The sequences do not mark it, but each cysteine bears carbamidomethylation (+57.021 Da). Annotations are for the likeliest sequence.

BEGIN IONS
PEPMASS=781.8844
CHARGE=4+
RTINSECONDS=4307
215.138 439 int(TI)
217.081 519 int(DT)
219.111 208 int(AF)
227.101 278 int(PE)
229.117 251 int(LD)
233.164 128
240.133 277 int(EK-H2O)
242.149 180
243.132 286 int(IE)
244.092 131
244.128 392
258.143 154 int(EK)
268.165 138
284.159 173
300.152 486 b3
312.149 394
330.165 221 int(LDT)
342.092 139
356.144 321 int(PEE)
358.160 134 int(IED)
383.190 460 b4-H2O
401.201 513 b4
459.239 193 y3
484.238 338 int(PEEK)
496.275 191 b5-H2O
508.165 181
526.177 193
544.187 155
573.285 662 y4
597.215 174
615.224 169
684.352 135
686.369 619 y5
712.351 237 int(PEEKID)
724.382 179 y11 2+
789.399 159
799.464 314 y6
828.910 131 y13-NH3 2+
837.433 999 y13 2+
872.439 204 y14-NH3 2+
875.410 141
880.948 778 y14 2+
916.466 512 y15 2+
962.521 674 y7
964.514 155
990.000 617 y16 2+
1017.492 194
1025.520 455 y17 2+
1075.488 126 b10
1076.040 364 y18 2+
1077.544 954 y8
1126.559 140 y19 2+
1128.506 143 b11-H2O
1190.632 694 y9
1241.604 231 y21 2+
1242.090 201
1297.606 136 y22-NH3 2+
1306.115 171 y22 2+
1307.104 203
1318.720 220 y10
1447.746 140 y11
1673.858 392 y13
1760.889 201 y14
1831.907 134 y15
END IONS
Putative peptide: ALDTIEDDTTAFASPEEKIDYLLNFHR, 0.99
Mods: none
Molecular formula: C139H210N34O48
Precursor mass error: +1.5 ppm
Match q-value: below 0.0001
From protein: Squalene synthase (PTTT1_LOCUS10173, A0A8J9SQZ5)
Protein positions: 39-65
Taxon: Phaeodactylum tricornutum
Precursor neutral mass: 3123.508 Da

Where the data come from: The material is from Phaeodactylum tricornutum. Experimental condition: material: cells. Peptides were produced with trypsin as the protease. The measurements were made on Q Exactive Plus.